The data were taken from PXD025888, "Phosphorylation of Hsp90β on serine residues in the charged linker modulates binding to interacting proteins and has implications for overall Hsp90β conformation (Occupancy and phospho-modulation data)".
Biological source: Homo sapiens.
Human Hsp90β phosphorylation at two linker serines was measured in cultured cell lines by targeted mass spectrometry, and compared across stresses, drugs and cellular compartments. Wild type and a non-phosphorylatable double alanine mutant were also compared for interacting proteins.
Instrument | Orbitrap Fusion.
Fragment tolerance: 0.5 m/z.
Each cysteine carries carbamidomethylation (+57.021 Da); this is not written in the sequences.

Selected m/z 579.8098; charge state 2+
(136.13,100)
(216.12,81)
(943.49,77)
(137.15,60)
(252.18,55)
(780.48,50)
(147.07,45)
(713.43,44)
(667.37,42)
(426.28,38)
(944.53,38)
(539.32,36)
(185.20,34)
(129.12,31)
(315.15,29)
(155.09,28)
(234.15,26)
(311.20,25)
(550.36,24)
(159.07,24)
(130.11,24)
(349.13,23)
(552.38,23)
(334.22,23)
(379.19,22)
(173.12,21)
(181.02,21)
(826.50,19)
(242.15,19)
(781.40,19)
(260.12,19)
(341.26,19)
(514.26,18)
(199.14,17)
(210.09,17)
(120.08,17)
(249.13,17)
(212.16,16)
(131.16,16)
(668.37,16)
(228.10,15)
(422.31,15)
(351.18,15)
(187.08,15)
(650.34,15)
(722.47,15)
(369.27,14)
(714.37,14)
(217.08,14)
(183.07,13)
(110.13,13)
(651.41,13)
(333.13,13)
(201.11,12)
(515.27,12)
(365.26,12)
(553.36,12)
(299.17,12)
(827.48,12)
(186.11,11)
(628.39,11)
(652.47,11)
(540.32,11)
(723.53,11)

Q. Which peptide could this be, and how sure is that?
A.
1. SQYLQLGPSR[Label:13C(6)15N(4)] [secure, 99%]

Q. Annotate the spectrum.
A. 185.20 y1 +R[Label:13C(6)15N(4)]; 369.27 y3 +PS; 426.28 y4 +G; 539.32 y5 +L; 667.37 y6 +Q; 334.22 y6²⁺; 780.48 y7 +L; 943.49 y8 +Y; 216.12 b2 +SQ; 379.19 b3 +Y; 650.34 y6-NH3; 199.14 b2-NH3; 351.18 a3 or y3-H2O; 136.13 Imm-Y; 540.32 y5 M+1; 668.37 y6 M+1; 781.40 y7 M+1; 944.53 y8 M+1

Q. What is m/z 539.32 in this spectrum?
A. The peak at m/z 539.32 comes from y5, that is, the last 5 residues (LGPSR), charge 1+.

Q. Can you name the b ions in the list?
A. b2 and b3.

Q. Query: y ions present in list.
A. y1, y3, y4, y5, y6, y7 and y8.